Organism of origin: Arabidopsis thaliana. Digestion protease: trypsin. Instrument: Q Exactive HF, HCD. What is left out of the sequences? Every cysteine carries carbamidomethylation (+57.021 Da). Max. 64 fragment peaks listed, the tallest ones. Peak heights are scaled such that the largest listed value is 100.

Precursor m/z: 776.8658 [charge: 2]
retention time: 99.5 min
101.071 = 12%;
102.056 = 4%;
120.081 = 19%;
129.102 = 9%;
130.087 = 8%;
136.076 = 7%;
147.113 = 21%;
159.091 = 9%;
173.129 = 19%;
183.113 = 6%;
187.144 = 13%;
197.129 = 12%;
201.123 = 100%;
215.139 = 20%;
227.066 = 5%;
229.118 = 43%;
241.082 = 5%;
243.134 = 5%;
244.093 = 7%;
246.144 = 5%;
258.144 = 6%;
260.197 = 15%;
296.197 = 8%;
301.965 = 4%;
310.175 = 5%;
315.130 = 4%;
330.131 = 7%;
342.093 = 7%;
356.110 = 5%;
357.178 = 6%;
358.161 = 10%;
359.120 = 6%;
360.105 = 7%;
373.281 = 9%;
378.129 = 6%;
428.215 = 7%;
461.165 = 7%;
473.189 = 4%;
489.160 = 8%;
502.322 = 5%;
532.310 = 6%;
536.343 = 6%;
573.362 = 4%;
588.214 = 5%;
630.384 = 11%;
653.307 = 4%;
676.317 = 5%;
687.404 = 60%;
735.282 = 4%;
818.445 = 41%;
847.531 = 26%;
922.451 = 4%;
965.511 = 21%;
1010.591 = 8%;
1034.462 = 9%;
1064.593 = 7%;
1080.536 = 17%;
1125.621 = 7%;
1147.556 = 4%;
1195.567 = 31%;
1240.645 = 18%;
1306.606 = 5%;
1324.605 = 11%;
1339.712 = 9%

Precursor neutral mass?
The neutral mass is 1551.717 Da, from (m/z − 1.00728) × 2.

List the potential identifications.
1. DLQ[Deamidated]DDFMGGAEIIK: 0.99

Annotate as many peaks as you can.
mz,ion
147.113,y1 +K
260.197,y2 +I
373.281,y3 +I
502.322,y4 +E
573.362,y5 +A
630.384,y6 +G
687.404,y7 +G
818.445,y8 +M
965.511,y9 +F
1080.536,y10 +D
1195.567,y11 +D
1324.605,y12 +Q[Deamidated]
229.118,b2 +DL
358.161,b3 +Q[Deamidated]
473.189,b4 +D
588.214,b5 +D
735.282,b6 +F
129.102,y1-H2O
130.087,y1-NH3
1306.606,y12-H2O
201.123,a2
215.139,int(LQ[Deamidated]-CO)
243.134,int(LQ[Deamidated])
315.130,int(GGAE)
360.105,int(Q[Deamidated]DD)
378.129,int(DDF)
102.056,immonium E
120.081,immonium F

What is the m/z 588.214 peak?
At m/z 588.214 the ion is b5, which denotes the first 5 residues (DLQDD), charge 1+.

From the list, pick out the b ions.
b2, b3, b4, b5 and b6.

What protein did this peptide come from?
Elongation factor 2 (LOS1, Q9ASR1), residues 544 to 557.